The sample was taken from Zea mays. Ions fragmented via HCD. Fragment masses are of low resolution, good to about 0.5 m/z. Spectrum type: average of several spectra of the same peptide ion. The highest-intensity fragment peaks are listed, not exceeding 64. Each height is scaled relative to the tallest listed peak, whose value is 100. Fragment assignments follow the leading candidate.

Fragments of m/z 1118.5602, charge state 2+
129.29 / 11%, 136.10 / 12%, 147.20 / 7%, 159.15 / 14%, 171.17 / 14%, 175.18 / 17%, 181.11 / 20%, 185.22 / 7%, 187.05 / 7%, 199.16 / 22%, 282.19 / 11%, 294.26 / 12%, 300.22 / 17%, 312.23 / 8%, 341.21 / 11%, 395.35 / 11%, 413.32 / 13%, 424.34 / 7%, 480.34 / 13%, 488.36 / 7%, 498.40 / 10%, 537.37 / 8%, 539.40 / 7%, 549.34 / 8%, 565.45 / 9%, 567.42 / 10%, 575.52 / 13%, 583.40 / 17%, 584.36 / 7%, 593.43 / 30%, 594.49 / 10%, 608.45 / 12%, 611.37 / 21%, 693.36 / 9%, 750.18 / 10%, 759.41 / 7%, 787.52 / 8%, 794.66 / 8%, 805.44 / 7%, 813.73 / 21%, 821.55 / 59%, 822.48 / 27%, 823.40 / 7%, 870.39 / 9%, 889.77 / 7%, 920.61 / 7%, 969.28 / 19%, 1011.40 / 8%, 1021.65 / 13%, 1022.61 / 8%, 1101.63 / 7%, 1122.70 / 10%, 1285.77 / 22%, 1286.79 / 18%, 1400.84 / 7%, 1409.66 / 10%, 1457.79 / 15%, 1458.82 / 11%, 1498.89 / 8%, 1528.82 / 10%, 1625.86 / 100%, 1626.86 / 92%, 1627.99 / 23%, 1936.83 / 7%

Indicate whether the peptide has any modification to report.
No, nothing to report.

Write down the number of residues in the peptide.
The peptide is 21 residues long.

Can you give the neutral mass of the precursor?
With 1.00728 as the proton mass, (m/z − 1.00728) × 2 = 2235.106 Da.

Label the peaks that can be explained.
175.18 y1 +R
821.55 y7
1021.65 y9 +TV
1122.70 y10 +T
1285.77 y11 +Y
1400.84 y12 +D
1457.79 y13 +G
1528.82 y14 +A
1625.86 y15 +P
813.73 y15²⁺
969.28 y18²⁺ +PTL
199.16 b2 +TP
300.22 b3 +T
498.40 b5 +PT
181.11 b2-H2O
282.19 b3-H2O
480.34 b5-H2O
593.43 b6-H2O
171.17 a2
583.40 a6
611.37 y5 or b6
136.10 imm Y
594.49 b6-H2O isotope
822.48 y7 isotope
1022.61 y9 isotope
1286.79 y11 isotope
1458.82 y13 isotope
1626.86 y15 isotope

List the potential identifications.
TPTPTLPAGDYTTVPLSSFDR
Probability: 99%

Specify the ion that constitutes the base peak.
The peak at m/z 1625.86 is assigned to y15, which represents the last 15 residues (PAGDYTTVPLSSFDR), charge 1+.